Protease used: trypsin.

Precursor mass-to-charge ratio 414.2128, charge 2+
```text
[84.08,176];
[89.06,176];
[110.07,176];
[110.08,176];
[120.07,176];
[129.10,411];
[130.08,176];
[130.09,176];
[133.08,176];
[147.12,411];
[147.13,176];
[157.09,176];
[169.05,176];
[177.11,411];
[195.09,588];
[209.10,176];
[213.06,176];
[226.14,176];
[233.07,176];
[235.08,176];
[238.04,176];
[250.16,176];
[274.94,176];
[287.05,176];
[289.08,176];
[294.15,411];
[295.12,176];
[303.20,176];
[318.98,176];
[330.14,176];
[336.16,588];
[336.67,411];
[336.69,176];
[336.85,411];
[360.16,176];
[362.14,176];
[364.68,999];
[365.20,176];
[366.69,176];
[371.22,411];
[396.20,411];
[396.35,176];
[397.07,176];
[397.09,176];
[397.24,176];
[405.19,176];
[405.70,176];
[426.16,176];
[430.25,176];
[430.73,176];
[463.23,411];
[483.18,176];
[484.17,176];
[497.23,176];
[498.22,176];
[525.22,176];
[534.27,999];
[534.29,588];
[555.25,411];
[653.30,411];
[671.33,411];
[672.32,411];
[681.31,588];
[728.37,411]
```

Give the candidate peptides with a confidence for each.
VGHAC[+57.0215]GVK
P(correct): 0.99

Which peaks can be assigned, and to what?
84.08: Imm-K-NH3 | 129.10: a2 | 147.12: y1 | 157.09: b2 | 294.15: b3 | 303.20: y3 | 336.16: y6^2 | 364.68: y7^2 | 365.20: b4 | 405.19: precursor-H2O^2 | 405.70: precursor-NH3^2 | 426.16: internal-GHAC[+57.0215] | 463.23: y4 | 497.23: a5 | 525.22: b5 | 534.27: y5 | 671.33: y6 | 681.31: b7 | 728.37: y7

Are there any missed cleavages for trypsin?
Missed cleavages: none.

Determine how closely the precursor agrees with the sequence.
The calculated m/z equals 414.2133; accordingly, the error equals -1.1 ppm.

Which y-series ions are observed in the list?
y1, y3, y4, y5, y6 and y7.

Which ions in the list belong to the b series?
b2, b3, b4, b5 and b7.